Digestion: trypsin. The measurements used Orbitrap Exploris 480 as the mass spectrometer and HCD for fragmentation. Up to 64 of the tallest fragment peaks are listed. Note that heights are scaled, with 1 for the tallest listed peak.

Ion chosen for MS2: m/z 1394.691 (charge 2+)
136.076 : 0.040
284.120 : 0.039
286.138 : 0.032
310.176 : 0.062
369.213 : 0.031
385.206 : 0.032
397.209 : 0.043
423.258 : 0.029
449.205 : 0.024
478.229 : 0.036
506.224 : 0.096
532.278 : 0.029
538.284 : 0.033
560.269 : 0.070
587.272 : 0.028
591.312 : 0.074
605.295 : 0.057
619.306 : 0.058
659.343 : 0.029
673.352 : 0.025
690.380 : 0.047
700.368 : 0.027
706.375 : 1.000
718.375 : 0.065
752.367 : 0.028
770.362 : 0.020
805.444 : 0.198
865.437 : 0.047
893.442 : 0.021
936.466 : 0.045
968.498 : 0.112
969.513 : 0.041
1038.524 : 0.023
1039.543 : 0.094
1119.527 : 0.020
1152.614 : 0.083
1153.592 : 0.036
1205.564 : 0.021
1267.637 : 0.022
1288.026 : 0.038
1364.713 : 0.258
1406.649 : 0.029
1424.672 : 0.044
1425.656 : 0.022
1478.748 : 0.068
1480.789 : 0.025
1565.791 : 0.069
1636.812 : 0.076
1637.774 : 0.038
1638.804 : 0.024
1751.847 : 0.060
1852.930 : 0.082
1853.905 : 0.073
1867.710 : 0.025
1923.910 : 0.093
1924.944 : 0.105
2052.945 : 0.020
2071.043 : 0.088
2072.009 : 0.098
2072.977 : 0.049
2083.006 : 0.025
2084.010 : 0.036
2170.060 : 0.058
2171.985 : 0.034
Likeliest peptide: IGYDGIVFATDASNPDLAYVPADIYK (0.99)
Modified residues: none | Formula: C129H190N28O41 | Explained intensity: 78% | Bonds covered: 20 of 25 | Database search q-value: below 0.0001
Fragment assignments:
136.076 : 0.040 Y immonium
284.120 : 0.039 ?
286.138 : 0.032 internal-DGI
310.176 : 0.062 y2
369.213 : 0.031 ?
385.206 : 0.032 internal-DGIV
397.209 : 0.043 internal-PDLA
423.258 : 0.029 y3
449.205 : 0.024 b4
478.229 : 0.036 a5
506.224 : 0.096 b5
532.278 : 0.029 ?
538.284 : 0.033 y4
560.269 : 0.070 internal-PDLAY
587.272 : 0.028 ?
591.312 : 0.074 y5-H2O
605.295 : 0.057 ?
619.306 : 0.058 b6
659.343 : 0.029 ?
673.352 : 0.025 ?
690.380 : 0.047 a7
700.368 : 0.027 b7-H2O
706.375 : 1.000 y6
718.375 : 0.065 b7
752.367 : 0.028 ?
770.362 : 0.020 ?
805.444 : 0.198 y7
865.437 : 0.047 b8
893.442 : 0.021 ?
936.466 : 0.045 b9
968.498 : 0.112 y8
969.513 : 0.041 ?
1038.524 : 0.023 ?
1039.543 : 0.094 y9
1119.527 : 0.020 ?
1152.614 : 0.083 y10
1153.592 : 0.036 ?
1205.564 : 0.021 b12-H2O
1267.637 : 0.022 y11
1288.026 : 0.038 ?
1364.713 : 0.258 y12
1406.649 : 0.029 b14-H2O
1424.672 : 0.044 b14
1425.656 : 0.022 ?
1478.748 : 0.068 y13
1480.789 : 0.025 ?
1565.791 : 0.069 y14
1636.812 : 0.076 y15
1637.774 : 0.038 ?
1638.804 : 0.024 ?
1751.847 : 0.060 y16
1852.930 : 0.082 y17
1853.905 : 0.073 ?
1867.710 : 0.025 ?
1923.910 : 0.093 y18
1924.944 : 0.105 ?
2052.945 : 0.020 ?
2071.043 : 0.088 y19
2072.009 : 0.098 ?
2072.977 : 0.049 ?
2083.006 : 0.025 b20
2084.010 : 0.036 b20 M+1
2170.060 : 0.058 y20
2171.985 : 0.034 ?